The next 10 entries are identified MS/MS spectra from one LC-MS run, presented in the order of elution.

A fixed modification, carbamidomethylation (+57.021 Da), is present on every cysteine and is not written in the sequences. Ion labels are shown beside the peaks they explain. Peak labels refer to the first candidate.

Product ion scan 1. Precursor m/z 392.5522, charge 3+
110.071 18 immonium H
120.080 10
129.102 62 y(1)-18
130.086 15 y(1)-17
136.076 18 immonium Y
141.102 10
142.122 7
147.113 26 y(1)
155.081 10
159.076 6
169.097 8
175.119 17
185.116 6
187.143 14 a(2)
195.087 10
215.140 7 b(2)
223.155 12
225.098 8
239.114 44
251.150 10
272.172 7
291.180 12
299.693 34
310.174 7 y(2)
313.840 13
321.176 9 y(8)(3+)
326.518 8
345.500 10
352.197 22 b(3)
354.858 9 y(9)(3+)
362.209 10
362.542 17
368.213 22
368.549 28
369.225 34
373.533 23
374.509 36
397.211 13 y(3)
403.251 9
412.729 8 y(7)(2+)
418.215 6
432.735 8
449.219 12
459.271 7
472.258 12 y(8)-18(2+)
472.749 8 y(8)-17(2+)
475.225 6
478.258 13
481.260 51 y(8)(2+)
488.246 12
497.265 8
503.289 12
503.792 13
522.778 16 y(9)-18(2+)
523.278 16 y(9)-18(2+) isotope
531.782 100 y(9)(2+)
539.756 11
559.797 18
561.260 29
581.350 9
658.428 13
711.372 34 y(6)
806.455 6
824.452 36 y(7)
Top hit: ITHIGEKSYK
Confidence: confident, 99%
Monoisotopic mass: 1174.6346 Da

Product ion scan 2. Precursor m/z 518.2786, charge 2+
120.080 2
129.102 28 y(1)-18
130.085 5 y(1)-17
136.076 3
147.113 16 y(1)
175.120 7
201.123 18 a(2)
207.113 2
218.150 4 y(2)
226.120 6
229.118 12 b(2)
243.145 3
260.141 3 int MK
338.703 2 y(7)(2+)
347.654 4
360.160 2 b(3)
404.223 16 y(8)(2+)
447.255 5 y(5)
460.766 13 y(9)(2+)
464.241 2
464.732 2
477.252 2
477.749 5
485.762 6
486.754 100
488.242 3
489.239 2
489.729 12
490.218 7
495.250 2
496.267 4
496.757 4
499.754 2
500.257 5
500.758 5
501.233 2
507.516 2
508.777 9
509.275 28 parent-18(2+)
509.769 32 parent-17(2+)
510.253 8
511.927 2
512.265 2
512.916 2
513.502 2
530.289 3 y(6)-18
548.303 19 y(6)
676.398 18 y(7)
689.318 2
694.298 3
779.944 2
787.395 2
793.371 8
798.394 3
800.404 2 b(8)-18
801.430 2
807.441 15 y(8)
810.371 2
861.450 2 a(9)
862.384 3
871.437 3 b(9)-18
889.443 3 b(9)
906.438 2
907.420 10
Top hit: DLMKTAGTAK
Confidence: confident, 99%
Monoisotopic mass: 1034.5430 Da

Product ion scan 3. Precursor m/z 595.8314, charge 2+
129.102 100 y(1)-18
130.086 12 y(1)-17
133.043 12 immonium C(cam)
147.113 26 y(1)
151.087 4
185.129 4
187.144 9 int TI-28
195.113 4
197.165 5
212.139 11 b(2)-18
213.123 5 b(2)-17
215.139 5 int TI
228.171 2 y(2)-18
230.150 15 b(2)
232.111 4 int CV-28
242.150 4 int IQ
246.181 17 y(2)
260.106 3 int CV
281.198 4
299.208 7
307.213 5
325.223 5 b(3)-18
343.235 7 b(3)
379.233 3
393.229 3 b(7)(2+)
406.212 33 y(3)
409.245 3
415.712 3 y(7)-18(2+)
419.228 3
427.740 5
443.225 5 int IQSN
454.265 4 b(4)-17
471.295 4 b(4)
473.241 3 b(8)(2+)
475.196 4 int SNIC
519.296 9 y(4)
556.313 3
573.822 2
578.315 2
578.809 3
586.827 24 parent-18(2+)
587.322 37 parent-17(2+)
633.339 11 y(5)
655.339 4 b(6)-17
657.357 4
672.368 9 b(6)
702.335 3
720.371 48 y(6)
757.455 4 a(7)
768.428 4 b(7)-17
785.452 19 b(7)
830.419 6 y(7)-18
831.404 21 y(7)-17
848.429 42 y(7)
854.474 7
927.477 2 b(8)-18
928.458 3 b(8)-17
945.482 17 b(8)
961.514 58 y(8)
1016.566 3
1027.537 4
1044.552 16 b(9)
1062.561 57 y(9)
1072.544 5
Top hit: KTIQSNICVK
Confidence: confident, 99%
Monoisotopic mass: 1189.6489 Da

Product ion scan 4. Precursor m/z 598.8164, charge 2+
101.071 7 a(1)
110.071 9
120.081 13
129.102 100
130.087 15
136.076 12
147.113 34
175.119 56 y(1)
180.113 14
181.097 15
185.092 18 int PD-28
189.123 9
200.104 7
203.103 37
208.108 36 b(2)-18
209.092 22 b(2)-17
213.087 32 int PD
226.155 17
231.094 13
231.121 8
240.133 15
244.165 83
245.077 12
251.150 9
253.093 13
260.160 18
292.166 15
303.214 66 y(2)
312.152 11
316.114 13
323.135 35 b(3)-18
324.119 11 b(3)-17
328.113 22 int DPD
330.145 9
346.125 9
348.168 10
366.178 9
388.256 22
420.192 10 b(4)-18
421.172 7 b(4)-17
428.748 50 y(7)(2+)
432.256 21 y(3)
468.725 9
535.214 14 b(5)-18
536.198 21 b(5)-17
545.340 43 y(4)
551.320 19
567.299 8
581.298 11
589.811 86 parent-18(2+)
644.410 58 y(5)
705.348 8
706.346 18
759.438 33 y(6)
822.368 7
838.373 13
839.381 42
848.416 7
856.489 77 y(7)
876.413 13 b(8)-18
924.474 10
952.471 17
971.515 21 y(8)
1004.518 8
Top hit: QPDPDVLEKR
Confidence: confident, 99%
Monoisotopic mass: 1195.6197 Da

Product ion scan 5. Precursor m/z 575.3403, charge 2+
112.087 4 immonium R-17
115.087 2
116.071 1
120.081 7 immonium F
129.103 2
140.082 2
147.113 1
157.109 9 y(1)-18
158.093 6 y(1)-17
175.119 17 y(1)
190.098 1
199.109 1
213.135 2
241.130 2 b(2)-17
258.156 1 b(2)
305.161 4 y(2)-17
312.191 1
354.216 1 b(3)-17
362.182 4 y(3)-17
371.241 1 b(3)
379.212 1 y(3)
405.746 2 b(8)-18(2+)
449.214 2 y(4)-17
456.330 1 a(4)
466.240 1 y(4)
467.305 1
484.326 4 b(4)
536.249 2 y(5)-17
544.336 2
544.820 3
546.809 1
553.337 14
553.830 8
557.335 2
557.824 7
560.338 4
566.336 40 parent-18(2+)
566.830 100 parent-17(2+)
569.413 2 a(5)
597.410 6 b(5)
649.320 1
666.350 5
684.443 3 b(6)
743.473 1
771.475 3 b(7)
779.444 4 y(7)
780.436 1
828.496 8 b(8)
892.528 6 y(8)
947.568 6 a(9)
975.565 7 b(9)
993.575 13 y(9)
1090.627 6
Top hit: RTLILSSGFR
Confidence: confident, 99%
Monoisotopic mass: 1148.6666 Da

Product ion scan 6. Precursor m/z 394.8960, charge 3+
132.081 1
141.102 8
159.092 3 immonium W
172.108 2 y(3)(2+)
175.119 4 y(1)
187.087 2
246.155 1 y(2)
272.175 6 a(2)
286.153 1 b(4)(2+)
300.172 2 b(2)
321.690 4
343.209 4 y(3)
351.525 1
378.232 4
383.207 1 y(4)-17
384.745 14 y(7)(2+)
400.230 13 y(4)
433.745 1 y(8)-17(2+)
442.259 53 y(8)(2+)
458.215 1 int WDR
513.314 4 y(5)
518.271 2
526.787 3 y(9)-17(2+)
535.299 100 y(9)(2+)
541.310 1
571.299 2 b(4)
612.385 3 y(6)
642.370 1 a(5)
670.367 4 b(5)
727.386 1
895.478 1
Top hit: LWDRVLGPAR
Confidence: confident, 99%
Monoisotopic mass: 1181.6669 Da

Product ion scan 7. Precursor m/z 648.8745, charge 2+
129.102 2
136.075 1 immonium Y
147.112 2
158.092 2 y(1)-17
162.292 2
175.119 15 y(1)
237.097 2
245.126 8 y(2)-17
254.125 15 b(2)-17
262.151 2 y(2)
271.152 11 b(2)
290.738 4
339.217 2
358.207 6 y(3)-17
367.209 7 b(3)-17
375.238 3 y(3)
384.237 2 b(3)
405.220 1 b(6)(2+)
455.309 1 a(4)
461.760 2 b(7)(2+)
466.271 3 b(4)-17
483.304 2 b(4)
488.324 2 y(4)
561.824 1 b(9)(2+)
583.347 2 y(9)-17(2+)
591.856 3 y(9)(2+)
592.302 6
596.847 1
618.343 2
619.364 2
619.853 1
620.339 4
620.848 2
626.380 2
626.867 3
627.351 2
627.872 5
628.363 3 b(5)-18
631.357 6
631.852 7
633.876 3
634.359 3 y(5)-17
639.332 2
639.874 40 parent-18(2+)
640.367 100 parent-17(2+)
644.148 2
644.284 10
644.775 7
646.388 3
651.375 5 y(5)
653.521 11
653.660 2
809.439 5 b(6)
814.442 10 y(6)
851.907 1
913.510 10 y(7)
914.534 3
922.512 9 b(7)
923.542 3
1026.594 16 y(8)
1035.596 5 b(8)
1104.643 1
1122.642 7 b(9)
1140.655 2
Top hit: NRIVYYILSR
Confidence: confident, 99%
Monoisotopic mass: 1295.7350 Da

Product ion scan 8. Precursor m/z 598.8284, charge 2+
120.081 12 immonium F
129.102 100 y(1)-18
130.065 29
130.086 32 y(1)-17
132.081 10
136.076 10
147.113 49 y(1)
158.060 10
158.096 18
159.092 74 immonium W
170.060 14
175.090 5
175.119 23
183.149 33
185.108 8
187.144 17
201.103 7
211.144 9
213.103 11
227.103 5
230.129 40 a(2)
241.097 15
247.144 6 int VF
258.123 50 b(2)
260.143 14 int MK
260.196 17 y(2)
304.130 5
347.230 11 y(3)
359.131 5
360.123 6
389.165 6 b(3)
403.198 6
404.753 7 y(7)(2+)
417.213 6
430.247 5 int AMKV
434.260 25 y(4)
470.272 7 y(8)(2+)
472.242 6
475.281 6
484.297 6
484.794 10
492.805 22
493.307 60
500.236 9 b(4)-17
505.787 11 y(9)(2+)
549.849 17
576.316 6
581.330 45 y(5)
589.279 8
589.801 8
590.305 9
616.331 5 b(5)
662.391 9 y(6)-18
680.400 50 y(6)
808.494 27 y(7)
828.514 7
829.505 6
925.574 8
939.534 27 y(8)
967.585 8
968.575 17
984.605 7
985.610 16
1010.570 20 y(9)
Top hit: WAMKVFSSLK
Confidence: confident, 99%
Monoisotopic mass: 1195.6424 Da

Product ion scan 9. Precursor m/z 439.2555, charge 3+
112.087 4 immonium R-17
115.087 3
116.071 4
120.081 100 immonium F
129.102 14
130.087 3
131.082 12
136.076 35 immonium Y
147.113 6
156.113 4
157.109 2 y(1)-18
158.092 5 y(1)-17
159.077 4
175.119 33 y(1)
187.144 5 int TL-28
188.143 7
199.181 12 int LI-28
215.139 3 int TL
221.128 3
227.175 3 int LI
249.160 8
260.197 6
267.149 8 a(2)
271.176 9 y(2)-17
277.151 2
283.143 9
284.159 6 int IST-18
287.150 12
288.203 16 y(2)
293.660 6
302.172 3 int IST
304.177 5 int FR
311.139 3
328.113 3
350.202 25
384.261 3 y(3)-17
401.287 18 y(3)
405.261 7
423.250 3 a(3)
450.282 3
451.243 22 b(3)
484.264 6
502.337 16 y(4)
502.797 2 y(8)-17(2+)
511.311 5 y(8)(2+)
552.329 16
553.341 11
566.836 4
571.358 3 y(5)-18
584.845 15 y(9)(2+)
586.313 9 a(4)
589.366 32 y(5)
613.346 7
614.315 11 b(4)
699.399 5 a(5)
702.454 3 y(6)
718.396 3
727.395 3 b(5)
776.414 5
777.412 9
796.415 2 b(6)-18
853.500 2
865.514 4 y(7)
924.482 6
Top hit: FFRYISTLIR
Confidence: confident, 99%
Monoisotopic mass: 1314.7448 Da

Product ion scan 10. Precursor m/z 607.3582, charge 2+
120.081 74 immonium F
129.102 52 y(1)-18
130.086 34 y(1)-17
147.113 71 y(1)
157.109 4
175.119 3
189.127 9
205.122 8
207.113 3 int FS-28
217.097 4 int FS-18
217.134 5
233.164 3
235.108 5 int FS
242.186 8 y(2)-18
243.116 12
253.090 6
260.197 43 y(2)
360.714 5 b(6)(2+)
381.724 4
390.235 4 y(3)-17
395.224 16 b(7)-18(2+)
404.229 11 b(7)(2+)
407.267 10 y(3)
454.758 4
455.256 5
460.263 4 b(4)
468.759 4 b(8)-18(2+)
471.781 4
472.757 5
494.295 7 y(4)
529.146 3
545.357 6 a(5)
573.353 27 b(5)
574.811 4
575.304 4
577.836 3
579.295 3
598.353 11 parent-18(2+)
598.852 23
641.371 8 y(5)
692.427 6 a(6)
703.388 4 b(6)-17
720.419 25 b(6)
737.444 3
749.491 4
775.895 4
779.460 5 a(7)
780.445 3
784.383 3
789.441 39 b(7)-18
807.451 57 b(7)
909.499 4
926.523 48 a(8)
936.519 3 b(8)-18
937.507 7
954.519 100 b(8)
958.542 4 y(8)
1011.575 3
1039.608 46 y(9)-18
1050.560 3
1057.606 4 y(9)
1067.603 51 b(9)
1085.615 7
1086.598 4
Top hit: RVFGIFSFLK
Confidence: confident, 99%
Monoisotopic mass: 1212.7019 Da

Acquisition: Experimental condition: run type: standard. Fragmentation was carried out by HCD. Source: synthetic peptides.